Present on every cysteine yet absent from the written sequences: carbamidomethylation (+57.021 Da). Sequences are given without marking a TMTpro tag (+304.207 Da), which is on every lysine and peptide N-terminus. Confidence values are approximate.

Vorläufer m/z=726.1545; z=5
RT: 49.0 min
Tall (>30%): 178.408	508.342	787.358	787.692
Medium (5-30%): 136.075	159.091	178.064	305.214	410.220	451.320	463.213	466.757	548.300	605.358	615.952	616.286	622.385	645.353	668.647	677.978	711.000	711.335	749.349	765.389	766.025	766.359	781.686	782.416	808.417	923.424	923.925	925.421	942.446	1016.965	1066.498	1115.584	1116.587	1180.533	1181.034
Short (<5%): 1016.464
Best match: QDPYIASM[+15.9949]EHHTDWVNDIVLCCNGK - almost certain
Modifications: oxidation on M8 | Theoretical neutral mass: 3625.7249 Da | Error: +3.1 ppm | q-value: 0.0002 | Protein: WD repeat-containing protein 48 (WDR48, Q8TAF3) | Protein positions: 64-88 | Protein's organism: Homo sapiens | Stretches of unproven order: Q1-D2, I5-D13, N16-D17, I18-L20
Marked peaks: imm. Y = 136.075 | imm. W = 159.091 | cleaved tag = 305.214 | y1 = 451.320 | y5-NH3(2+) = 463.213 | y2 = 508.342 | b2 = 548.300 | y3-NH3 = 605.358 | b13(3+) = 615.952 | b13(3+)+i = 616.286 | y3 = 622.385 | b3 = 645.353 | b14(3+) = 677.978 | b15(3+) = 711.000 | b15(3+)+i = 711.335 | y4-NH3 = 765.389 | y4 = 782.416 | b17(3+) = 787.358 | b17(3+)+i = 787.692 | b4 = 808.417 | b13(2+) = 923.424 | b13(2+)+i = 923.925 | y5-NH3 = 925.421 | y5 = 942.446 | b14(2+) = 1016.464 | b14(2+)+i = 1016.965 | b17(2+) = 1180.533 | b17(2+)+i = 1181.034

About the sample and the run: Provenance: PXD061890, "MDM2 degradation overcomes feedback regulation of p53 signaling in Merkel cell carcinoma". The sample was prepared from Homo sapiens. enzyme=trypsin. MS/MS on Orbitrap Fusion Lumos, fragmentation by HCD.